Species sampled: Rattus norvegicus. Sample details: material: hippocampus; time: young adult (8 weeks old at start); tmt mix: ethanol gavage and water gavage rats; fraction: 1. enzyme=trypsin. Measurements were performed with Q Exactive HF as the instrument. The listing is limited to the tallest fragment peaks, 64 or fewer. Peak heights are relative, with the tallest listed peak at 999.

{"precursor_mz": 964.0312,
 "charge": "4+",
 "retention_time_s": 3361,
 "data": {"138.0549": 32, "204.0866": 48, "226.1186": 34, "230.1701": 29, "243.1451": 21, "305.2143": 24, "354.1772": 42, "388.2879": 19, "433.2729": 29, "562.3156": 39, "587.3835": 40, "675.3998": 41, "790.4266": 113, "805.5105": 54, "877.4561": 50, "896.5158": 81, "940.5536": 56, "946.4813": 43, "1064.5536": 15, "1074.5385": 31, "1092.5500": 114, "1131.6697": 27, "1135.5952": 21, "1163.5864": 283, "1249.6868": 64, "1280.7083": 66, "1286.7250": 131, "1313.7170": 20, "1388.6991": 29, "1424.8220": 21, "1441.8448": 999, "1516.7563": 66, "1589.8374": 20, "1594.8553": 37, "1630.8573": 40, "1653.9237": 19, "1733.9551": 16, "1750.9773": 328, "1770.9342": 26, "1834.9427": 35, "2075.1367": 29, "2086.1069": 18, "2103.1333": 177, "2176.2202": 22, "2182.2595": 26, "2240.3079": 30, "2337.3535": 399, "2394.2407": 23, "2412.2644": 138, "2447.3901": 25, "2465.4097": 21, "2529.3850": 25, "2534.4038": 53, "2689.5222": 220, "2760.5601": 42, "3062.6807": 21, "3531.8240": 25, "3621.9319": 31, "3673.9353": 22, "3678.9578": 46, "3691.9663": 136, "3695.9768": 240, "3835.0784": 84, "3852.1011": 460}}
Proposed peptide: [TMTpro]-QELDSSQAPQQPGK[TMTpro]PPDPGRPTQPGLSK[TMTpro] [99%]
Calculated monoisotopic mass: 3852.0951 Da | Precursor error: +0.1 ppm | Protein match: Protein piccolo (Pclo, Q9JKS6) | Taxon: Rattus norvegicus | Precursor neutral mass: 3852.096 Da | Residues whose order the peaks leave open: S6-Q7, P9-Q10, G13-K14, P16-D17, P18-R20, P21-Q23, P24-K28
Annotation:
| m/z | ion |
|---|---|
| 805.51 | y5 |
| 1131.67 | y8 |
| 1441.84 | y11 |
| 1653.92 | y13 |
| 1750.98 | y14 |
| 2240.31 | y16 |
| 2337.35 | y17 |
| 2465.41 | y18 |
| 433.27 | b1 |
| 562.32 | b2 |
| 675.40 | b3 |
| 790.43 | b4 |
| 877.46 | b5 |
| 1092.55 | b7 |
| 1163.59 | b8 |
| 1388.70 | b10 |
| 1516.76 | b11 |
| 2103.13 | b14 |
| 2412.26 | b17 |
| 1424.82 | y11-NH3 |
| 1733.96 | y14-NH3 |
| 2447.39 | y18-H2O |
| 946.48 | b6-H2O |
| 1074.54 | b7-H2O |
| 2086.11 | b14-NH3 |
| 2394.24 | b17-H2O |
| 1064.55 | a7 |
| 1135.60 | a8 |
| 2075.14 | a14 |
| 226.12 | int. PQ |
| 354.18 | int. PQQ |
| 587.38 | int. PGK[TMTpro] |
| 896.52 | int. PGK[TMTpro]PPD |
| 940.55 | int. PQQPGK[TMTpro] |
| 305.21 | tag ion |